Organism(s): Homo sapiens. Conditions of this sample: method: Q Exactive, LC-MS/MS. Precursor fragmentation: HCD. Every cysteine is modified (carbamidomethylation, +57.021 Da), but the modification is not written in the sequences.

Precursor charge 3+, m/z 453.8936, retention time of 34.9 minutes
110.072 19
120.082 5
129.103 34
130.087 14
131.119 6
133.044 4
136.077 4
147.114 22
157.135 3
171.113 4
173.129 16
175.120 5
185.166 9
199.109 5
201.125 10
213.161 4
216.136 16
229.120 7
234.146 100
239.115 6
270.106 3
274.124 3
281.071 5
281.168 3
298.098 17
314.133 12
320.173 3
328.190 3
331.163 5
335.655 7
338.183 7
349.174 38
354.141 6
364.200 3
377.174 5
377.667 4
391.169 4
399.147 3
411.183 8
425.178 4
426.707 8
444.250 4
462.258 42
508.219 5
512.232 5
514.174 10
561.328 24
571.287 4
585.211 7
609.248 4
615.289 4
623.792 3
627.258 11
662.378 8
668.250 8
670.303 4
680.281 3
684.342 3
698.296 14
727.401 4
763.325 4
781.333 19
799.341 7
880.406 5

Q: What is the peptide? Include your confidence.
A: LCHTDATVIDSK - 99%

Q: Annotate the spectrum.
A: {"imm(H)": 110.072, "y_1-H2O": 129.103, "y_1-NH3": 130.087, "imm(C(cam))": 133.044, "y_1": 147.114, "int TV-CO": 173.129, "int VI-CO": 185.166, "int TV": 201.125, "int VI": 213.161, "y_2-H2O": 216.136, "int ID": 229.120, "y_2": 234.146, "int HT": 239.115, "b_2": 274.124, "y_5++": 281.168, "int CH": 298.098, "b_5++": 314.133, "int VID": 328.190, "y_3-H2O": 331.163, "y_3": 349.174, "int HTD": 354.141, "b_7-H2O++": 391.169, "int CHT": 399.147, "b_3": 411.183, "int HTDA": 425.178, "y_4-H2O": 444.250, "y_4": 462.258, "b_4": 512.232, "int CHTD": 514.174, "y_5": 561.328, "b_5-H2O": 609.248, "y_11++": 623.792, "b_5": 627.258, "y_6": 662.378, "a_6": 670.303, "b_6-H2O": 680.281, "b_6": 698.296, "b_7-H2O": 781.333, "b_7": 799.341, "b_8-H2O": 880.406}

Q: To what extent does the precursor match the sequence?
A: The m/z should be 453.8906 in theory, so the error is +6.6 ppm.

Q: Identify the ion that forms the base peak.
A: m/z 234.146: y_2, the last 2 residues (SK), charge 1+.